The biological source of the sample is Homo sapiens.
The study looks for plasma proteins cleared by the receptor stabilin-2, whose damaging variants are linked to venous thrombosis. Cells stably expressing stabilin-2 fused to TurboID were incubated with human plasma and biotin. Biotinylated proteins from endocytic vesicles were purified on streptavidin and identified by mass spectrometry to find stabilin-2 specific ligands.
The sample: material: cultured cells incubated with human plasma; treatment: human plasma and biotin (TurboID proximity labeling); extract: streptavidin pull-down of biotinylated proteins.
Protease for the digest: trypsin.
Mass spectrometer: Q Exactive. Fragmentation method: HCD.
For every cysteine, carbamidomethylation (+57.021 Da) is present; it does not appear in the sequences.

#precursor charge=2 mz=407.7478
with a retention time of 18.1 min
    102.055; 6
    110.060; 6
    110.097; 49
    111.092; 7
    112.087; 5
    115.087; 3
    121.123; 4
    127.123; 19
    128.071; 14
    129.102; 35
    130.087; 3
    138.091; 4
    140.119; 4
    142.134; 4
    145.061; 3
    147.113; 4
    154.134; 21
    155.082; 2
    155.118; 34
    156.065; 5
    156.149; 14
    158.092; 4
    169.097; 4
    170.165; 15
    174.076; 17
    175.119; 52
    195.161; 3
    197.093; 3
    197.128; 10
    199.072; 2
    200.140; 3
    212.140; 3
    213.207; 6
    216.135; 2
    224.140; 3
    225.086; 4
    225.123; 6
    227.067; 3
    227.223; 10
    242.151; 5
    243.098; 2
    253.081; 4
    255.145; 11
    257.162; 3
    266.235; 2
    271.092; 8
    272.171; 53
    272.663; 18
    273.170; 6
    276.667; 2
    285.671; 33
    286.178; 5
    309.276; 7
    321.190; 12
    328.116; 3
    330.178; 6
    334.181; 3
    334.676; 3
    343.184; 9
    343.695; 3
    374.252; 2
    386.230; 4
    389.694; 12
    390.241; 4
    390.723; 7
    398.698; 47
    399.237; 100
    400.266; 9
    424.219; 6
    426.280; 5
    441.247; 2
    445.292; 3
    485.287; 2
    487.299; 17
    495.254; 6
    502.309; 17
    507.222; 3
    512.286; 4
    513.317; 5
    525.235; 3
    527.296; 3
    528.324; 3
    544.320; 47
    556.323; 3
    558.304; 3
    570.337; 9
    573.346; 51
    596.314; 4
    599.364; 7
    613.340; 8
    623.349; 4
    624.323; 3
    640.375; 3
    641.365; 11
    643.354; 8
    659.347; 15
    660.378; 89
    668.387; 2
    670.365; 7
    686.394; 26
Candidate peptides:
1. KAGGTPRK: fairly confident
Chemical formula: C34H63N13O10
Calculated monoisotopic mass: 813.4821 Da
Precursor error: -1.3 ppm
Share of listed intensity explained: 18%
Bond coverage: 6 of 7
Taxon: Homo sapiens
Observed mass: 813.481 Da
Fragment assignments:
  399.237 p-NH3++
  129.102 y1-H2O
  686.394 y7
  400.266 y3
  495.254 b6-NH3
  112.087 imm. R-NH3
  242.151 y4-H2O++
  147.113 y1
  512.286 b6
  257.162 b3
  200.140 b2
  130.087 y1-NH3
  343.695 y7++
  668.387 b7